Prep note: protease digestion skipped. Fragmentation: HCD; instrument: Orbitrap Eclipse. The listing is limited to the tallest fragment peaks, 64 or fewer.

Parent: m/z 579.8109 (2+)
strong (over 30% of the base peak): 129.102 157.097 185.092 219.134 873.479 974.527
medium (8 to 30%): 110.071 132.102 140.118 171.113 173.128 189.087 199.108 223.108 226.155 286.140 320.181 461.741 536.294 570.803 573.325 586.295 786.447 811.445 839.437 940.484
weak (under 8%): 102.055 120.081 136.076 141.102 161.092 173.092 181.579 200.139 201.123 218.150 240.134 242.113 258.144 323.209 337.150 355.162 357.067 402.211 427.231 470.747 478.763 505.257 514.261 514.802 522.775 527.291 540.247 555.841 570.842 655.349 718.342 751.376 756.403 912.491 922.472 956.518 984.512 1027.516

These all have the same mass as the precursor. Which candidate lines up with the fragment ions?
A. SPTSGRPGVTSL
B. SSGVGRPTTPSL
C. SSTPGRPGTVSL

SPTSGRPGVTSL, listed as A. How many b and y ions match? 16 for A, 7 for B and 10 for C.

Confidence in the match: 0.99
Peak labels: 132.102 y1; 157.097 a2; 161.092 internal TS-CO; 171.113 internal PT-CO; 185.092 b2; 189.087 internal TS; 199.108 internal PT; 201.123 y2-H2O; 219.134 y2; 258.144 a3; 286.140 b3; 320.181 y3; 355.162 b4-H2O; 402.211 internal TSGR; 461.741 b10-H2O^2; 470.747 b10^2; 478.763 y10-H2O^2; 505.257 b11-H2O^2; 514.261 b11^2; 527.291 y11-H2O^2; 536.294 y11^2; 570.803 parent-H2O^2; 573.325 y6; 586.295 b6; 786.447 y8; 811.445 a9; 839.437 b9; 873.479 y9; 912.491 a10; 922.472 b10-H2O; 940.484 b10; 956.518 y10-H2O; 974.527 y10; 1027.516 b11